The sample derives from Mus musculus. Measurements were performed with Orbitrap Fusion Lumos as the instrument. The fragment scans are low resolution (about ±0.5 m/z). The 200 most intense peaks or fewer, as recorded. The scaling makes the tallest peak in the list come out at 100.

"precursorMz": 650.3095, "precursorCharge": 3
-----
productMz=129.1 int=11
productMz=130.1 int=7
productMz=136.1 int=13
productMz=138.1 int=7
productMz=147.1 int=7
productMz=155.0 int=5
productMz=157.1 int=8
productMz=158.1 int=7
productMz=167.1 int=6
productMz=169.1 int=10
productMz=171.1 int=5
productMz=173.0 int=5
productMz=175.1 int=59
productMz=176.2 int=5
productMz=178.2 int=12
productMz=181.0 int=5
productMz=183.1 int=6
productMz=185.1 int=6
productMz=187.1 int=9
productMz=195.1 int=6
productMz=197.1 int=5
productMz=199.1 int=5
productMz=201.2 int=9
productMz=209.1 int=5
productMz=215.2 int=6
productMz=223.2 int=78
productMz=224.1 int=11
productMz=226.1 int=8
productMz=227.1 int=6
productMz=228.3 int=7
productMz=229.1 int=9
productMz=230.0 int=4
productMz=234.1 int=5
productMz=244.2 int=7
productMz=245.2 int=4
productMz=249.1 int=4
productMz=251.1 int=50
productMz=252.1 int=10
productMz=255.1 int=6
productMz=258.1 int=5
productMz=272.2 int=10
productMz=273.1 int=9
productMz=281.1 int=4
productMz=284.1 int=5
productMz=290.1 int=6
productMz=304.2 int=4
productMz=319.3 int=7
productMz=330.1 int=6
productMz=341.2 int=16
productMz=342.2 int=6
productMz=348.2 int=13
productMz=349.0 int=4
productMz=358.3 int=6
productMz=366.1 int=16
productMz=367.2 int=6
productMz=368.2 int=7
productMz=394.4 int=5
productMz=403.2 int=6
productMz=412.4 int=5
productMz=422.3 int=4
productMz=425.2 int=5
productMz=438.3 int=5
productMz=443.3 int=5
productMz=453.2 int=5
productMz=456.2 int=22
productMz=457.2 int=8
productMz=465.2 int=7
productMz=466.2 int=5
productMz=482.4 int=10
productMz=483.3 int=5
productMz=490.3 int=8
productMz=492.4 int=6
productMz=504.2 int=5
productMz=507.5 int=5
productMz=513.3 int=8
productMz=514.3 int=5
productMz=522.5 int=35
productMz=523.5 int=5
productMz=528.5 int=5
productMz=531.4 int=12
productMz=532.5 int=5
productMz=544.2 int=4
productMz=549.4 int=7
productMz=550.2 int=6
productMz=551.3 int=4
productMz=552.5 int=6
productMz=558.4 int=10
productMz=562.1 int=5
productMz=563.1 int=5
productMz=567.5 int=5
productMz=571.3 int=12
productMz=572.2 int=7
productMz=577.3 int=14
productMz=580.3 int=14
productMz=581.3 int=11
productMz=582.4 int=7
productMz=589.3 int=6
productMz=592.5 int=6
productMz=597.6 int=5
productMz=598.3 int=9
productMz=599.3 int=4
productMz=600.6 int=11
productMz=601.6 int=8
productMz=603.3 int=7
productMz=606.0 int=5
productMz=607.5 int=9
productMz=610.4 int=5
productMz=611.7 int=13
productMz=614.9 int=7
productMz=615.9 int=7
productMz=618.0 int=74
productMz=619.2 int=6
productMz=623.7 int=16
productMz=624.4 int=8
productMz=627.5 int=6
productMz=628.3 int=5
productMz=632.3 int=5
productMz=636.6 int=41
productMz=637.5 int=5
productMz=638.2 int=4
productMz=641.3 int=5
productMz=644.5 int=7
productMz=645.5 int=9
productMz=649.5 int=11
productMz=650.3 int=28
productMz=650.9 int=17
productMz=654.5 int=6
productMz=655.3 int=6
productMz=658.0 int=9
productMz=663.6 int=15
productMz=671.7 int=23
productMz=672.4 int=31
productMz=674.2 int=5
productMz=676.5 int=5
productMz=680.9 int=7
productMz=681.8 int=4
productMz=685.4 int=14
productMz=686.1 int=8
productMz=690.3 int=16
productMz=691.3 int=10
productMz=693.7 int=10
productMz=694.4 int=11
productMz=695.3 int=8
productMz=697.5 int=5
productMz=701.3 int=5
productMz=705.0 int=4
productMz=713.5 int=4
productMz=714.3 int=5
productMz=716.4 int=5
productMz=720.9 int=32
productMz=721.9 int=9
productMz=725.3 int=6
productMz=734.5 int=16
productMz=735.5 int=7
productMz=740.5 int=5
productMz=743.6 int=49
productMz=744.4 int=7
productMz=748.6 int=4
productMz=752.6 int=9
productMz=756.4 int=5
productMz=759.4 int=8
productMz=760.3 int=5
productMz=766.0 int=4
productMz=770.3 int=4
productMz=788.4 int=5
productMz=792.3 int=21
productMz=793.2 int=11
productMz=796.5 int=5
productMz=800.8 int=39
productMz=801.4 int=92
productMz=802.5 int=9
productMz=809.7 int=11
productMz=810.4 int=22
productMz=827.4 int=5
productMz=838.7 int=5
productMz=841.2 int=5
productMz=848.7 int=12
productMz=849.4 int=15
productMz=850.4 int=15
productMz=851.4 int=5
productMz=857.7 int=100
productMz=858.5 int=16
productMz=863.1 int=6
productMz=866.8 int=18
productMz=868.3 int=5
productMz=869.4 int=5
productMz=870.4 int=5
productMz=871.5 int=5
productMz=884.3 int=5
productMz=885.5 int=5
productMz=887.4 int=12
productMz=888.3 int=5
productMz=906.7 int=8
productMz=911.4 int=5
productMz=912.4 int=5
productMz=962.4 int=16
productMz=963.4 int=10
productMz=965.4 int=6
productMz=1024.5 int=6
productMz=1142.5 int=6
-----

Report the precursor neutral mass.
By the relation M = (m/z − 1.00728) × 3, M is 1947.907 Da.

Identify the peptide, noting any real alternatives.
HLDVDLDRQS(+79.97)LSSIDR 98%

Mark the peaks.
y1 175.1; a2 223.2; b2 251.1; y2-H2O 272.2; y2 290.1; b3-H2O 348.2; b3 366.1; y3 403.2; b4 465.2; y4 490.3; y9-H3PO4 2+ 522.5; y9 2+ 571.3; y5 577.3; b5 580.3; p-H3PO4 3+ 618.0; y11-H3PO4 2+ 636.6; y11 2+ 685.4; y6 690.3; y13-H3PO4 2+ 743.6; y7-H3PO4 759.4; y7-H3PO4 isotope 760.3; y13 2+ 792.3; y14-H3PO4 2+ 800.8; y15-H3PO4 2+ 857.7; y8-H3PO4 887.4; y8-H3PO4 isotope 888.3

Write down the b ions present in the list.
b2, b3, b4 and b5.

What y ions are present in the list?
y1, y2, y3, y4, y5, y6, y9, y11 and y13.